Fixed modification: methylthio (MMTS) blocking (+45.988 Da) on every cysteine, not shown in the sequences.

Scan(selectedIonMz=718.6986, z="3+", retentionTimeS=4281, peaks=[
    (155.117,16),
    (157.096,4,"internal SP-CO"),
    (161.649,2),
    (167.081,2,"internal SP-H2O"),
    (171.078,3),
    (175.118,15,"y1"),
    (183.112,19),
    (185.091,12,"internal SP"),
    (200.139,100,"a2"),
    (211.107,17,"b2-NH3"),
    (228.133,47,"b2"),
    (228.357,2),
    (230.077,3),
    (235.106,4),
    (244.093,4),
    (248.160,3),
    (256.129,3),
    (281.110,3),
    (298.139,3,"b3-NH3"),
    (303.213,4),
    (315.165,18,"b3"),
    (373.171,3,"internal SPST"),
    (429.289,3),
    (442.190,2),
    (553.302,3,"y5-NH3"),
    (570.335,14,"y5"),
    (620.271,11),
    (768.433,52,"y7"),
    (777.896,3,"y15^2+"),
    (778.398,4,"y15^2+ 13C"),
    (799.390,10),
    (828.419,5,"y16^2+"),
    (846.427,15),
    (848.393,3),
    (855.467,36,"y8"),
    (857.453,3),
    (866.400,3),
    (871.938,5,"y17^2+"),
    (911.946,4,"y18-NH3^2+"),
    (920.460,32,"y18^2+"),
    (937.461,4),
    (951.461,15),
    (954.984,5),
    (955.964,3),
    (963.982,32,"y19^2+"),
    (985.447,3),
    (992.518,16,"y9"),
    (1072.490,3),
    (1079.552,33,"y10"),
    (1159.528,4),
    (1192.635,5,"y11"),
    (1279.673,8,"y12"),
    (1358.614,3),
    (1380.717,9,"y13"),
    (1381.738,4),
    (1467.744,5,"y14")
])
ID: NISPSTSSTSISHSPTPANLR
Probability correct: 99%
Modifications: none; Chemical formula: C89H148N28O34; Bond coverage: 15 of 20; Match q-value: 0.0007; Neutral mass: 2153.074 Da; Termini: one end was not made by the enzyme; Order taken from the database: N1-I2, P15-T16, P17-L20

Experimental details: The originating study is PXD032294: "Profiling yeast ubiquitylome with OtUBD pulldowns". Material from Saccharomyces cerevisiae was analysed. Sample conditions: material: whole cell lysate, affinity pulldown eluate; medium: YPD; time: mid-exponential phase. For digestion, trypsin was used. The data come from Q Exactive.